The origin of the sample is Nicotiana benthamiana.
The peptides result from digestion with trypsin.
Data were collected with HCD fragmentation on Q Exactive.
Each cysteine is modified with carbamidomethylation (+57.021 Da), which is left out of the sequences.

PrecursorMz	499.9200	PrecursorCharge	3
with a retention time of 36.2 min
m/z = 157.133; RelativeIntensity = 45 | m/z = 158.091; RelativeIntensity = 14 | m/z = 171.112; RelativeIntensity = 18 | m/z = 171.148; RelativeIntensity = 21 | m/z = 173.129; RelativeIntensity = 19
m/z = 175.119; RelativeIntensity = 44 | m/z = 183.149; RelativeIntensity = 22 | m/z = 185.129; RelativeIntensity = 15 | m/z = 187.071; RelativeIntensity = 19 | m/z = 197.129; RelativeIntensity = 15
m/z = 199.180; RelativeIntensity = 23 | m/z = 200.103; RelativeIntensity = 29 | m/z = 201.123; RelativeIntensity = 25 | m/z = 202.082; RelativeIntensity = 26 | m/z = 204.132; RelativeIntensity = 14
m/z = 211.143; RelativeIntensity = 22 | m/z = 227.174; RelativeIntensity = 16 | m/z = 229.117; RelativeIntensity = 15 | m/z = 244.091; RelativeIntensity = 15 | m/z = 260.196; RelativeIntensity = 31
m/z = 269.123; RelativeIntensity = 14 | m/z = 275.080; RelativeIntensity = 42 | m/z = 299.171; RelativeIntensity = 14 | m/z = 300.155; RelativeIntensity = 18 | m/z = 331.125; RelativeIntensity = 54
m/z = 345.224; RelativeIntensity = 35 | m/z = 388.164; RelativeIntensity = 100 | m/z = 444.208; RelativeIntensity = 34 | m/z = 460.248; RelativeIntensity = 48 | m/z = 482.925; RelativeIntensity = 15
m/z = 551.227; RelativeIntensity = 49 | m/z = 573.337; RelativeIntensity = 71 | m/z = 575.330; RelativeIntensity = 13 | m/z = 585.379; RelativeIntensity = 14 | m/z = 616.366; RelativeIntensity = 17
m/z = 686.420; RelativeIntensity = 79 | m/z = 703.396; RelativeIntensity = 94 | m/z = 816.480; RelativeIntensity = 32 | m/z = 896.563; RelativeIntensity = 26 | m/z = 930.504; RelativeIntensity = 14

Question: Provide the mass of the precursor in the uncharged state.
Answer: Mass (neutral) 1496.738 Da, computed as (m/z − 1.00728) × 3.

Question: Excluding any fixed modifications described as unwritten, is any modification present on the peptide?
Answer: Modifications to report: none.

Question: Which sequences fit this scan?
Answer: NCLYMISNEIIK
Probability correct: 99%

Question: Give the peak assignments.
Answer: y2+ 260.196, y5+ 616.366, y6+ 703.396, y7+ 816.480, b2+ 275.080, b3+ 388.164, b4+ 551.227, int(SNE) 331.125, int(ISNE) 444.208

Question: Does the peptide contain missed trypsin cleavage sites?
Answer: Missed sites: 0.

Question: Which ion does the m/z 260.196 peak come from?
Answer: Identity of m/z 260.196: y2+ - the last 2 residues (IK), charge 1+.

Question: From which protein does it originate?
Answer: Large ribosomal subunit protein bL20c (rpl20, Q3C1K6, Nicotiana sylvestris), residues 106 to 117.

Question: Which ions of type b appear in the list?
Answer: b2, b3 and b4.